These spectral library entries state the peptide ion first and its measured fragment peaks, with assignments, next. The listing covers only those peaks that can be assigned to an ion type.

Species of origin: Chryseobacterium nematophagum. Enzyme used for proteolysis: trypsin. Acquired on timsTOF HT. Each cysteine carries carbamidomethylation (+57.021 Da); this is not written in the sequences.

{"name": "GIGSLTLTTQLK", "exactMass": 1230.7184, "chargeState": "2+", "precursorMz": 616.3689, "mzs": [1061.622,1043.612,1004.602,986.589,917.572,804.483,703.436,685.427,590.351,573.324,522.307,511.293,489.303,444.244,410.242,388.258,343.196,315.163,297.154], "intensities": [0.69,0.07,0.12,0.03,0.26,1.00,0.52,0.03,0.50,0.03,0.06,0.03,0.13,0.03,0.05,0.04,0.03,0.04,0.05], "annotation": ["y10","y10-H2O","y9","y9-H2O","y8","y7","y6","y6-H2O","y5","y5-NH3","y10-H2O++","b6-H2O","y4","internal LTTQ","b5-H2O","y3","internal TQL","b4","b4-H2O"]}
Certainty: high, 99%

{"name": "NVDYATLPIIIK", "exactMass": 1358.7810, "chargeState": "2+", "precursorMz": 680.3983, "mzs": [1359.790,1227.735,1146.677,1128.667,1031.652,1013.641,868.589,850.579,797.550,779.539,777.378,759.369,696.502,664.294,646.285,583.419,563.249,546.220,535.254,492.208,464.215,451.182,437.311,425.275,373.283,350.137,329.145,324.228,312.119,279.098,260.199,251.101,214.119], "intensities": [0.02,0.01,1.00,0.06,0.42,0.02,0.69,0.04,0.62,0.01,0.02,0.04,0.21,0.03,0.03,0.52,0.06,0.03,0.02,0.06,0.03,0.02,0.04,0.01,0.04,0.02,0.20,0.05,0.03,0.01,0.01,0.02,0.02], "annotation": ["p","y11-H2O","y10","y10-H2O","y9","y9-H2O","y8","y8-H2O","y7","y7-H2O","b7","b7-H2O","y6","b6","b6-H2O","y5","b5","b5-NH3","a5","b4","a4","internal DYAT","internal LPII","internal TLPI","y3","internal DYA","b3","internal LPI","b3-NH3","internal DY","y2","internal DY-CO","b2"]}
Certainty: high, 99%